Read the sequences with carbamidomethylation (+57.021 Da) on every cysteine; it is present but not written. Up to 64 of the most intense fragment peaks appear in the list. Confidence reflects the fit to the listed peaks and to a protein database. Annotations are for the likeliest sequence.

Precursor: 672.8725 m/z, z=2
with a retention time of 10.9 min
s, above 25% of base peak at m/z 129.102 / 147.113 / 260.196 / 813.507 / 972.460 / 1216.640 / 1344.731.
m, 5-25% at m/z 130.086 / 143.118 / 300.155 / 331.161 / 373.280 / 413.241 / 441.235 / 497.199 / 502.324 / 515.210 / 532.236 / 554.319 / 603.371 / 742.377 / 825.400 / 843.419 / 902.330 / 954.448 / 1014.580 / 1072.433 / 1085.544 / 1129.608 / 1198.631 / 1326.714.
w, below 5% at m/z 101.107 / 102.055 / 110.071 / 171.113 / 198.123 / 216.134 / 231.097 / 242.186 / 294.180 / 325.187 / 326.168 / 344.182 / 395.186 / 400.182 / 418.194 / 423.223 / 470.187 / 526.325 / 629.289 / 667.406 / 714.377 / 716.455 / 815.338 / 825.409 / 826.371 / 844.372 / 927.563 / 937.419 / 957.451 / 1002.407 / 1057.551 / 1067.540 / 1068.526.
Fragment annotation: y1 +K 147.113 | y2 +L 260.196 | y3 +I 373.280 | y4 +E 502.324 | y5 +T 603.371 | y6 +L 716.455 | y7 +P 813.507 | y9 +SN 1014.580 | y10 +D 1129.608 | y11 +S 1216.640 | b2 +KS 216.134 | b3 +D 331.161 | b4 +S 418.194 | b5 +N 532.236 | b6 +P 629.289 | b7 +L 742.377 | b8 +T 843.419 | b9 +E 972.460 | b10 +I 1085.544 | b11 +L 1198.631 | y1-H2O 129.102 | y1-NH3 130.086 | y2-H2O 242.186 | b2-H2O 198.123 | b4-H2O 400.182 | b5-NH3 515.210 | b8-H2O 825.409 | b9-H2O 954.448 | b10-H2O 1067.540 | b10-NH3 1068.526 | a1 101.107 | a7 714.377 | a10 1057.551 | precursor 1344.731 | int. TE 231.097 | int. NPL 325.187 | int. LTE-H2O 326.168 | int. LTE 344.182 | int. PLTE 441.235 | int. PLTEI 554.319 | int. PLTEIL 667.406 | imm. E 102.055
Match: KSDSNPLTEILK
ID confidence: confident
Competing matches: none found
Modified residues: none | Theoretical neutral mass: 1343.7296 Da | Share of listed intensity explained: 81% | Backbone bonds with an ion: 11 of 11 | Precursor neutral mass: 1343.730 Da | Residues the ladder does not order: none

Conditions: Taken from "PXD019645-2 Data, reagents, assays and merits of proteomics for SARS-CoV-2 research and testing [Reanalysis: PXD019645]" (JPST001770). The enzyme used for digestion was trypsin. Tandem mass spectra were obtained on Orbitrap Fusion Lumos.